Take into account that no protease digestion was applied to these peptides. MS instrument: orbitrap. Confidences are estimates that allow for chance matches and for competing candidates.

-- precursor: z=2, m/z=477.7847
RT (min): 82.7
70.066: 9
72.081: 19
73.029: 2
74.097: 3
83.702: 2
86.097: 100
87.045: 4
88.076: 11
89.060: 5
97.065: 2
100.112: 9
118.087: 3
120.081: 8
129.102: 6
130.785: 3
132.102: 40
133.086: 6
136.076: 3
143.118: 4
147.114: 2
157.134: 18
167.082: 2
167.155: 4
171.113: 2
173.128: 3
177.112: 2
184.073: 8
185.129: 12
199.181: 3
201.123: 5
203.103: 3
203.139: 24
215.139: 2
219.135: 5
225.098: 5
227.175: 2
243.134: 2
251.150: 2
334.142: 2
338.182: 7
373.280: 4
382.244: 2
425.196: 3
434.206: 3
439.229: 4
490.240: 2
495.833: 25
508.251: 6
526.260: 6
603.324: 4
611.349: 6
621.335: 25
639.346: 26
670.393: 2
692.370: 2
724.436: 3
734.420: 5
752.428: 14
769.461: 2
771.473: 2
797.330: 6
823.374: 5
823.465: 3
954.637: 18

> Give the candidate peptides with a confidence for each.
SHLTSLLAL
Estimated confidence: 99%

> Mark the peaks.
132.10 [y1]; 203.14 [y2]; 225.10 [b2]; 338.18 [b3]; 439.23 [b4]; 526.26 [b5]; 639.35 [b6]; 752.43 [b7]; 823.47 [b8]; 185.13 [y2-H2O]; 508.25 [b5-H2O]; 621.34 [b6-H2O]; 734.42 [b7-H2O]; 611.35 [a6]; 724.44 [a7]; 173.13 [int(SL-CO)]; 199.18 [int(LL-CO)]; 201.12 [int(SL)]; 215.14 [int(LT)]; 227.18 [int(LL)]; 251.15 [int(HL)]; 86.10 [L/I immonium]

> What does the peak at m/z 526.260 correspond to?
m/z 526.260 represents b5, namely the first 5 residues (SHLTS), charge 1+.

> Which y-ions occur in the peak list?
y1 and y2.

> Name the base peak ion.
m/z 86.097 corresponds to L/I immonium, i.e. the immonium ion of leucine or isoleucine.